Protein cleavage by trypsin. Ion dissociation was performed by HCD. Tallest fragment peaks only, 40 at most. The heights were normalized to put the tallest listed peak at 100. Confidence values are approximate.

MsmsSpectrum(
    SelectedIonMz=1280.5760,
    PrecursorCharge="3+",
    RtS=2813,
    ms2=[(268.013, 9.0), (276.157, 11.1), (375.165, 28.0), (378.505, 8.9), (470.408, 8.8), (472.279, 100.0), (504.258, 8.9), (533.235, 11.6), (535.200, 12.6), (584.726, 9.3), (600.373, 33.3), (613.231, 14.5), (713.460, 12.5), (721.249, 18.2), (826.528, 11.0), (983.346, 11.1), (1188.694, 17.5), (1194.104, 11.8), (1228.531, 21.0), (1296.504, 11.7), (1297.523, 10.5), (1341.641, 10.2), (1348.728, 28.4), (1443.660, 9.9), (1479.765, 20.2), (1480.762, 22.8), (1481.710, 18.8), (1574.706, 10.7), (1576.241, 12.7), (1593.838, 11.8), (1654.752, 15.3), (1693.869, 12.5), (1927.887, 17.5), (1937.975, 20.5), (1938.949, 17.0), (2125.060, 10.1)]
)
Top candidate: SAPNYC(+57.02)GEFDNAGAMMSVDETLMC(+57.02)SFQILKPVEK
Confidence: 0.90
Other possibilities: n/a
Chemical formula: C164H255N41O55S5
Intensity explained: 57%
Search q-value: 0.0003
Neutral mass: 3838.706 Da
Peak assignments:
m/z 276.157: y2
m/z 375.165: internal PNY
m/z 472.279: y4
m/z 533.235: b5
m/z 535.200: internal PNYC(+57.02)
m/z 600.373: y5
m/z 713.460: y6
m/z 826.528: y7
m/z 1188.694: y10
m/z 1341.641: y24-NH3^2
m/z 1348.728: y11
m/z 1479.765: y12
m/z 1480.762: y12 M+1
m/z 1693.869: y14
m/z 1937.975: y16